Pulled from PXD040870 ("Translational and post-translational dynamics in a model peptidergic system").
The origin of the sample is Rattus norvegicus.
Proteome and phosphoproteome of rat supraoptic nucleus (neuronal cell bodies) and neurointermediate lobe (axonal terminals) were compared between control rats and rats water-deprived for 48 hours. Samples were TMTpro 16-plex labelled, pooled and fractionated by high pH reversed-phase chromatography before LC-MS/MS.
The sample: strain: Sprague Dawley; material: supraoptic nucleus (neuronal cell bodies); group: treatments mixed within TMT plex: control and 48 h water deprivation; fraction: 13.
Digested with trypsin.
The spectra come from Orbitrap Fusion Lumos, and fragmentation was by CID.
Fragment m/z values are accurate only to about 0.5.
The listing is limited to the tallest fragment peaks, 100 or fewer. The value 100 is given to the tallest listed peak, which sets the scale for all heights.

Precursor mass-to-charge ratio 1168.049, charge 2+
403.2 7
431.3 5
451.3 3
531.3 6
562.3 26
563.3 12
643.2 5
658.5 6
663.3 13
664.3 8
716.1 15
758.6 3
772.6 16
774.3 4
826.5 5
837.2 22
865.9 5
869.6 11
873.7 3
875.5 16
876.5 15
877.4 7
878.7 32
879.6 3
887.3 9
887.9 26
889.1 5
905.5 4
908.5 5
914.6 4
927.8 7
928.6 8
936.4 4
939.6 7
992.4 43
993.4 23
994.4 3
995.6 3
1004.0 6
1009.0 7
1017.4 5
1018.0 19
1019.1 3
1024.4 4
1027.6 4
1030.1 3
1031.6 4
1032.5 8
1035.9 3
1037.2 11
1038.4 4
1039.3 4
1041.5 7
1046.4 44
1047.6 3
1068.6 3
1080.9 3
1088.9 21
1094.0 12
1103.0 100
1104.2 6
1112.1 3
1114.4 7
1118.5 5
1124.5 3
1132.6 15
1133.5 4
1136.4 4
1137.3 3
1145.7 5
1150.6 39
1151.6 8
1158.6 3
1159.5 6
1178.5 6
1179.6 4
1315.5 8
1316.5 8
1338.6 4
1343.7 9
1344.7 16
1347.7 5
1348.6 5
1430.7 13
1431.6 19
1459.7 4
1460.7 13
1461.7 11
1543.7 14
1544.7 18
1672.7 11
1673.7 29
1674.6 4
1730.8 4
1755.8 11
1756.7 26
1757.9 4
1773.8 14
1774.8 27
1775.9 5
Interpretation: (+304.21)-PEC(+57.02)WDGEHDIETPYGLL - 0.99
Modified residues: a TMTpro tag on the N-terminus and carbamidomethylation on C3; Molecular formula: C98[13C]7H152N22[15N]2O34S; Theoretical neutral mass: 2334.0799 Da; Intensity explained: 46%; Bond coverage: 10 of 16; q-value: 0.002; From protein: Protein NDRG4 (Ndrg4, Q9Z2L9); Residues: 2-18; Protein's organism: Rattus norvegicus; Measured neutral mass: 2334.083 Da
Fragment annotation: b2 = 531.3; y5 = 562.3; y5 isotope = 563.3; y6 or a3 = 663.3; b9^2+ = 716.1; b10^2+ = 772.6; y7-H2O = 774.3; b11^2+ = 837.2; b12-H2O^2+ = 878.7; y8 = 905.5; b5 = 992.4; b5 isotope = 993.4; b6-H2O = 1031.6; b15^2+ = 1046.4; b16^2+ = 1103.0; a7 = 1150.6; b7 = 1178.5; b7 isotope = 1179.6; b8 = 1315.5; b8 isotope = 1316.5; y12 = 1343.7; b9 = 1430.7; b10 = 1543.7; b11 = 1672.7; b12-H2O = 1755.8; b12 = 1773.8